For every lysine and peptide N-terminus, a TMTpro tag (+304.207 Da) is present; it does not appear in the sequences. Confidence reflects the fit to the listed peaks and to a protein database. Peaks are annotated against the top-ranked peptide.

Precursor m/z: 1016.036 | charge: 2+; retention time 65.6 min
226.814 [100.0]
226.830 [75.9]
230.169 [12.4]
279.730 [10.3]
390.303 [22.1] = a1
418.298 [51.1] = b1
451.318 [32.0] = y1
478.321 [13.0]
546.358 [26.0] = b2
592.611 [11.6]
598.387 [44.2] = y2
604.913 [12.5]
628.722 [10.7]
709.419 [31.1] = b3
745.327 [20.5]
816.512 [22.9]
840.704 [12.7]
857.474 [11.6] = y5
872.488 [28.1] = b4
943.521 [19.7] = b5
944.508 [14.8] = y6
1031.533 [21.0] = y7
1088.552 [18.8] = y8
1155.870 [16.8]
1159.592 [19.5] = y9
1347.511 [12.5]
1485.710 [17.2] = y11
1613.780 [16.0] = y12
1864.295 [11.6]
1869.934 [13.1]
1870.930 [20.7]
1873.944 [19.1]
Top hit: LQYYAGSSGSDFK
Match confidence: 0.99
Monoisotopic mass: 2030.0606 Da
Bonds covered: 10 of 12
Species: Bdellovibrio bacteriovorus
Order not fixed by the main ion series: G9-D11

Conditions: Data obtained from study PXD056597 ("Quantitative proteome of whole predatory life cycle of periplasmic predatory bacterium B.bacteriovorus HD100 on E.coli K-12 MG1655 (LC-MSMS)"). Sample: Bdellovibrio bacteriovorus HD100. Experimental condition: strain: HD100 and K-12 MG1655; material: cell pellet; genotype: wild type; medium: Ca/HEPES buffer. Proteins were proteolysed with trypsin. Acquisition instrument: Orbitrap Fusion Lumos.